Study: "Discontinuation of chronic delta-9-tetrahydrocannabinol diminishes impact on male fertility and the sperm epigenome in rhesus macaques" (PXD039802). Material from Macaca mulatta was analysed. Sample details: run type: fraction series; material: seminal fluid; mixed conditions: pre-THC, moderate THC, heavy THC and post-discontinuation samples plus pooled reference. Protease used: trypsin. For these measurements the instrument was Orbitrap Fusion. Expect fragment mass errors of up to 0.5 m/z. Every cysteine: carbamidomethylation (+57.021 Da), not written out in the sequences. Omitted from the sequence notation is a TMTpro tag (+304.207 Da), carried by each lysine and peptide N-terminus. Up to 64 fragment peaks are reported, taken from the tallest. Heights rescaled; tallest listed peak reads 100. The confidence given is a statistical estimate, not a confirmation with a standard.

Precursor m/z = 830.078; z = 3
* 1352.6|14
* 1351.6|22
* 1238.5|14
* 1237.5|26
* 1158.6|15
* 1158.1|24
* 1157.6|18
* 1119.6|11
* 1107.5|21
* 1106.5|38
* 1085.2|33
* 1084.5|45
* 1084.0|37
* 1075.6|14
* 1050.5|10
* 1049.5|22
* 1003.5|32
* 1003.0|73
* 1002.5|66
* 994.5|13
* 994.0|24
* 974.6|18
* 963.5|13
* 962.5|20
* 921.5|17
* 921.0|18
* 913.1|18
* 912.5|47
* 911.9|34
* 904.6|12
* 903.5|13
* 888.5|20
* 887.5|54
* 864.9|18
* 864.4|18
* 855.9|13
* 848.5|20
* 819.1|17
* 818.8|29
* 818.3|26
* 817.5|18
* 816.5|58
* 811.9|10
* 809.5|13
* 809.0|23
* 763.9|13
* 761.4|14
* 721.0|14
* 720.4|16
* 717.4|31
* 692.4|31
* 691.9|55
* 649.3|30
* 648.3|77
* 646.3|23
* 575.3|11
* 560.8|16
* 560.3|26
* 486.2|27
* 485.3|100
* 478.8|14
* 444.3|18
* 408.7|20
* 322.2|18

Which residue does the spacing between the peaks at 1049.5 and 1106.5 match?
A difference of 57.0 is observed; it matches glycine (G), residue mass 57.0.

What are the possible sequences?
{"AAQAAVASYNMGSNSLYYFR": "99%"}

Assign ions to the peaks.
322.2 y2; 485.3 y3; 486.2 y3 13C; 575.3 b3; 646.3 b4; 648.3 y4; 649.3 y4 13C; 691.9 b11 2+; 717.4 b5; 720.4 b12 2+; 761.4 y5; 763.9 b13 2+; 811.9 b14-H2O 2+; 816.5 b6; 817.5 b6 13C; 848.5 y6; 864.4 b15 2+; 887.5 b7; 888.5 b7 13C; 911.9 b16-H2O 2+; 921.0 b16 2+; 962.5 y7; 963.5 y7 13C; 974.6 b8; 1002.5 b17 2+; 1049.5 y8; 1050.5 y8 13C; 1084.0 b18 2+; 1106.5 y9; 1107.5 y9 13C; 1119.6 b9-H2O; 1157.6 b19 2+; 1237.5 y10; 1238.5 y10 13C; 1351.6 y11; 1352.6 y11 13C

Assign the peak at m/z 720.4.
You are looking at b12 2+ at m/z 720.4, which corresponds to the first 12 residues (AAQAAVASYNMG), charge 2+.

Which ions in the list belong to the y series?
y2, y3, y4, y5, y6, y7, y8, y9, y10 and y11.

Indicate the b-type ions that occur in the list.
b3, b4, b5, b6, b7, b8, b11, b12, b13, b15, b16, b17, b18 and b19.